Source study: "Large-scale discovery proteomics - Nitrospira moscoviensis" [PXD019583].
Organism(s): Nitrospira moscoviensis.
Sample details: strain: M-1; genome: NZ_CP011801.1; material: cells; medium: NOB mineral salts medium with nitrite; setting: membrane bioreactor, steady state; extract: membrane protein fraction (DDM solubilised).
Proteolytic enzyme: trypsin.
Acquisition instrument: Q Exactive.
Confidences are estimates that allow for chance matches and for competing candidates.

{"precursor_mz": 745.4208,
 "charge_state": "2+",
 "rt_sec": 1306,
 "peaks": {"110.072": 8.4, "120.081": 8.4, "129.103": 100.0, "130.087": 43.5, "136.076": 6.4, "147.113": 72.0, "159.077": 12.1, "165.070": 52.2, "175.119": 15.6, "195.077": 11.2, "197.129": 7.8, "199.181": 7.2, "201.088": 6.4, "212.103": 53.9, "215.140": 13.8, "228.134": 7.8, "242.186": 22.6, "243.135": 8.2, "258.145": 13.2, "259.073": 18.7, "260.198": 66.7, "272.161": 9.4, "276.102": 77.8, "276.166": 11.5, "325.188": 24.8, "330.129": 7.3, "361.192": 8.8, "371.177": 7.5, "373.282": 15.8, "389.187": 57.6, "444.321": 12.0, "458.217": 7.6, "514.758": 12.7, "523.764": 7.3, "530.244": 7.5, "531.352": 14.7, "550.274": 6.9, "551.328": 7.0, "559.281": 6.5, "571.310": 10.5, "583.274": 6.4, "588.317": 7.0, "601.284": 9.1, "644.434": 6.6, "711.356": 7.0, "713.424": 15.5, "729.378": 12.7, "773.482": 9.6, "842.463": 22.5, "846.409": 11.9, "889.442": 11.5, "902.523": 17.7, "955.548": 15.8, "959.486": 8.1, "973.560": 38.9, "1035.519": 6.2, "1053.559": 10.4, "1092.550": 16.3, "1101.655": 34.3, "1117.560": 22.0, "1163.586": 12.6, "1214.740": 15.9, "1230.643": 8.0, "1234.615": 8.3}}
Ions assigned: y1 +K (147.113), y2 +I (260.198), y3 +I (373.282), y4 +A (444.321), y5 +S (531.352), y6 +I (644.434), y7 +E (773.482), y8 +E (902.523), y9 +A (973.560), y10 +K (1101.655), y10++ (551.328), y11 +I (1214.740), b2 +M[+15.9949]Q (276.102), b3 +I (389.187), b5 +KA (588.317), b7 +EE (846.409), b8 +I (959.486), b9++ +S (523.764), b10 +A (1117.560), b10++ (559.281), b11 +I (1230.643), y1-H2O (129.103), y1-NH3 (130.087), y2-H2O (242.186), y9-H2O (955.548), b2-CH4SO (212.103), b2-NH3 (259.073), b3-CH4SO (325.188), b3-H2O (371.177), b9-H2O++ (514.758), b10-CH4SO (1053.559), b10-H2O++ (550.274), a3 (361.192), parent-CH4SO++ (713.424), internal SA (159.077), internal AE (201.088), internal EI-CO (215.140), internal EI (243.135), internal ISA (272.161), internal AEE (330.129)
Rank 1: M[+15.9949]QIKAEEISAIIK
ID confidence: 99%
Modifications: oxidation on M1
Formula: C65H116N16O21S
Calculated monoisotopic mass: 1488.8222 Da
Matched intensity: 76%
Cleavages seen: 11 of 12
Source protein: ATP synthase subunit alpha (atpA, A0A0K2G725)
Position in protein: 1-13
Taxon: Nitrospira moscoviensis
Observed mass: 1488.827 Da
Residues whose order the peaks leave open: M1-Q2